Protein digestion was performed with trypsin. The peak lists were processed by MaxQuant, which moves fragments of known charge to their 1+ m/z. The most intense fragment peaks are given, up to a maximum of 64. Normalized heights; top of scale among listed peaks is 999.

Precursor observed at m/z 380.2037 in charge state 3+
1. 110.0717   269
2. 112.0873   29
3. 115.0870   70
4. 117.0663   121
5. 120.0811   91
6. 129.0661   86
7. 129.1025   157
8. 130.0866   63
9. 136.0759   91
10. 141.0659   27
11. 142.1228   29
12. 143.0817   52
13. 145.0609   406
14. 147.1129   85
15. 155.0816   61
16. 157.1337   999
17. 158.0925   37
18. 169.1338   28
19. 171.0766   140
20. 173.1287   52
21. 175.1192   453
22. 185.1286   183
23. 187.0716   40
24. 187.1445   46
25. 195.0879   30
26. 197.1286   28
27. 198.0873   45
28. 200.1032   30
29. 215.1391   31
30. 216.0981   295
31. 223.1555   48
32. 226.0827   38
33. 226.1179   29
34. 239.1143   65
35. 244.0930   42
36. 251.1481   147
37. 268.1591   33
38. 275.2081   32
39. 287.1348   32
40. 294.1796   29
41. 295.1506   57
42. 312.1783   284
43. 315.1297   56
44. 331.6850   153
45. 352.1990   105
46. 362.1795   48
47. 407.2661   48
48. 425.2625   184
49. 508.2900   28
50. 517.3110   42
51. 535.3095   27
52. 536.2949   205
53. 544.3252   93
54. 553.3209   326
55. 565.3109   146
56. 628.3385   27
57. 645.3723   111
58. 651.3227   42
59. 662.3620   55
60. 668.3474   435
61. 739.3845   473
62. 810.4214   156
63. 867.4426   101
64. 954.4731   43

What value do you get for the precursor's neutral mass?
Using (m/z − 1.00728) × 3, the mass is 1137.589 Da.

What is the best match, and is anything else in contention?
#1 ALSGAADQLHR 99%

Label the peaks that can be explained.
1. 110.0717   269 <imm(H)>
2. 112.0873   29 <imm(R-NH3)>
3. 115.0870   70 <AA-CO internal>
4. 117.0663   121 <SG-CO internal>
5. 120.0811   91 <none>
6. 129.0661   86 <GA internal>
7. 129.1025   157 <none>
8. 130.0866   63 <none>
9. 136.0759   91 <none>
10. 141.0659   27 <none>
11. 142.1228   29 <none>
12. 143.0817   52 <AA internal>
13. 145.0609   406 <SG internal>
14. 147.1129   85 <none>
15. 155.0816   61 <none>
16. 157.1337   999 <a(2)>
17. 158.0925   37 <y(1)-NH3>
18. 169.1338   28 <none>
19. 171.0766   140 <none>
20. 173.1287   52 <none>
21. 175.1192   453 <y(1)>
22. 185.1286   183 <b(2)>
23. 187.0716   40 <AD internal>
24. 187.1445   46 <none>
25. 195.0879   30 <none>
26. 197.1286   28 <none>
27. 198.0873   45 <SGA-H2O internal>
28. 200.1032   30 <GAA internal>
29. 215.1391   31 <none>
30. 216.0981   295 <SGA internal>
31. 223.1555   48 <LH-CO internal>
32. 226.0827   38 <none>
33. 226.1179   29 <none>
34. 239.1143   65 <none>
35. 244.0930   42 <DQ internal>
36. 251.1481   147 <LH internal>
37. 268.1591   33 <none>
38. 275.2081   32 <none>
39. 287.1348   32 <SGAA internal>
40. 294.1796   29 <none>
41. 295.1506   57 <y(2)-NH3>
42. 312.1783   284 <y(2)>
43. 315.1297   56 <ADQ internal>
44. 331.6850   153 <none>
45. 352.1990   105 <none>
46. 362.1795   48 <none>
47. 407.2661   48 <none>
48. 425.2625   184 <y(3)>
49. 508.2900   28 <none>
50. 517.3110   42 <none>
51. 535.3095   27 <y(4)-H2O>
52. 536.2949   205 <y(4)-NH3>
53. 544.3252   93 <none>
54. 553.3209   326 <y(4)>
55. 565.3109   146 <none>
56. 628.3385   27 <none>
57. 645.3723   111 <none>
58. 651.3227   42 <y(5)-NH3>
59. 662.3620   55 <none>
60. 668.3474   435 <y(5)>
61. 739.3845   473 <y(6)>
62. 810.4214   156 <y(7)>
63. 867.4426   101 <y(8)>
64. 954.4731   43 <y(9)>

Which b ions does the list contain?
b2.

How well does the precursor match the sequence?
The calculated m/z comes out at 380.2036, for an error of +0.2 ppm.

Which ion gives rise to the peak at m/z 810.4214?
m/z 810.4214, ion y(7), the last 7 residues (AADQLHR), charge 1+.